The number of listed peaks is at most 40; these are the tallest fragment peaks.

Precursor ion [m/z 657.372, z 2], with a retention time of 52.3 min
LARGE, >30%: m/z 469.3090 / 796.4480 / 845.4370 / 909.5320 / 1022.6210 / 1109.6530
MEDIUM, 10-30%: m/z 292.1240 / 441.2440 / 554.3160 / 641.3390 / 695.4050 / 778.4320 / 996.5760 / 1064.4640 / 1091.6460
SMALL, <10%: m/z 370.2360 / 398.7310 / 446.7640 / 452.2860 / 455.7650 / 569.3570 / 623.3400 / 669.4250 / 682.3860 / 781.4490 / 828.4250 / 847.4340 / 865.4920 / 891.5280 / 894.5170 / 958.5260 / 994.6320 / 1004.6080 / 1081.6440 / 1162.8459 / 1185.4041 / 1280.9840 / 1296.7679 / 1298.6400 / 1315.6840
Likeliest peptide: KQVIPETLLSW
Confidence: confident
PTMs: none; Elemental formula: C62H100N14O17; Calculated monoisotopic mass: 1312.7391 Da; Matched intensity: 80%; Backbone bonds with an ion: 7 of 10; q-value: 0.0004; From protein: Phospholipase B-like 1 (PLBD1, Q6P4A8); Residues: 313-323; Protein's organism: Homo sapiens; Observed mass: 1312.729 Da
Annotated peaks: 292.1240 -> y2 | 398.7310 -> b7 2+ | 446.7640 -> b8-NH3 2+ | 452.2860 -> b4-NH3 | 469.3090 -> b4 | 554.3160 -> int(PETLL) | 641.3390 -> int(PETLLS) | 695.4050 -> b6 | 778.4320 -> b7-H2O | 796.4480 -> b7 | 845.4370 -> y7 | 891.5280 -> b8-H2O | 909.5320 -> b8 | 958.5260 -> y8 | 994.6320 -> a9 | 1004.6080 -> b9-H2O | 1022.6210 -> b9 | 1081.6440 -> a10 | 1091.6460 -> b10-H2O | 1109.6530 -> b10

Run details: Organism: Homo sapiens. Sample details: material: pleural effusion cells; clinical group: epithelioid malignant pleural mesothelioma; extract: HLA class I peptides (W6/32 immunoprecipitation). Protease treatment was omitted before the peptides were measured. What were the spectra measured on? Bruker Daltonics timsTOF series.